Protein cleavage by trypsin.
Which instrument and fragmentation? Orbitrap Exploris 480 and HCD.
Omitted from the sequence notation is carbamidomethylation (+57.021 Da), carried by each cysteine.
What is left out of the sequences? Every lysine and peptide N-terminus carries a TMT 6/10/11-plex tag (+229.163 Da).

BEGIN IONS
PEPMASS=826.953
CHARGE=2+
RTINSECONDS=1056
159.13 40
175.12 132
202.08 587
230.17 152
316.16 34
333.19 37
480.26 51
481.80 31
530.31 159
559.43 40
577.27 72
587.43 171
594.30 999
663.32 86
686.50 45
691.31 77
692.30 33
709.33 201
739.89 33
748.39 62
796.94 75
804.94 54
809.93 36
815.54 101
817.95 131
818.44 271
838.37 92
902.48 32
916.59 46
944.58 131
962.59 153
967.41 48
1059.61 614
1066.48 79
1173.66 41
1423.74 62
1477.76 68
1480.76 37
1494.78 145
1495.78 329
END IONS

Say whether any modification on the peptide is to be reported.
Yes, the peptide bears deamidation on N5.

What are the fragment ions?
175.12 y1+; 333.19 y3+; 480.26 y4+; 594.30 y5+; 709.33 y6+; 838.37 y7+; 967.41 y8+; 1066.48 y9+; 587.43 b1+; 686.50 b2+; 815.54 b3+; 944.58 b4+; 1059.61 b5+; 530.31 b5++; 1173.66 b6+; 739.89 b9++; 316.16 y3-NH3+; 577.27 y5-NH3+; 691.31 y6-H2O+; 692.30 y6-NH3+; 559.43 a1+; 916.59 a4+; 817.95 precursor-H2O++; 818.44 precursor-NH3++; 230.17 tag ion

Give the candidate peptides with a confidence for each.
KVEEN(deam)NFGTR
Confidence: very strong
Alternative assignments: none close

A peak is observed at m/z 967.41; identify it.
At m/z 967.41: y8+, corresponding to the last 8 residues (EENNFGTR), charge 1+.

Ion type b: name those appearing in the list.
b1, b2, b3, b4, b5, b6 and b9.

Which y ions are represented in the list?
y1, y3, y4, y5, y6, y7, y8 and y9.

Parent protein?
Protein translocase subunit SecA (secA, A0A1N7ME03, Chryseobacterium gambrini), residues 786 to 795 (not unique: other genes encoding it, 1).